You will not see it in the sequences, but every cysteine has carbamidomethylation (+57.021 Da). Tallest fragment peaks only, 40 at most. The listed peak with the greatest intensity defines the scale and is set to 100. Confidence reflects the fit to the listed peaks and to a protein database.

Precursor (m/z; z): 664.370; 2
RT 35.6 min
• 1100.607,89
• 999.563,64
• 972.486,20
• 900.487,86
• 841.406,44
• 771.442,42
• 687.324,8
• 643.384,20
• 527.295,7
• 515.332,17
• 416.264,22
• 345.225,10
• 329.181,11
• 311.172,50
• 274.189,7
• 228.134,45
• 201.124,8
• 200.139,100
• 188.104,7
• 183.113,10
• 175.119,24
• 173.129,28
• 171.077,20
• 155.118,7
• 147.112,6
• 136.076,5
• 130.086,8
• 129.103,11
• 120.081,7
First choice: NLTVEQQVAAVR
Est. probability: 0.99
Also possible: none
Calculated mass: 1326.7256 Da
Intensity explained: 81%
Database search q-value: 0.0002
Assignments:
| m/z | ion |
|---|---|
| 200.139 | a(2)+ |
| 1100.607 | y(10)+ |
| 900.487 | y(8)+ |
| 999.563 | y(9)+ |
| 311.172 | b(3)-H2O+ |
| 228.134 | b(2)+ |
| 771.442 | y(7)+ |
| 173.129 | int TV-CO |
| 175.119 | y(1)+ |
| 416.264 | y(4)+ |
| 643.384 | y(6)+ |
| 515.332 | y(5)+ |
| 329.181 | b(3)+ |
| 345.225 | y(3)+ |
| 183.113 | int TV-H2O |
| 201.124 | int TV |
| 274.189 | y(2)+ |

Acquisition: The sample: organism: biofilm bacterial community (Sphingomonas, Caulobacter, Acidovorax); material: biofilm scraped from pool wall; setting: storage pool for radioactive materials in a nuclear facility. Digest: trypsin. Mass spectrometer used: Q Exactive HF.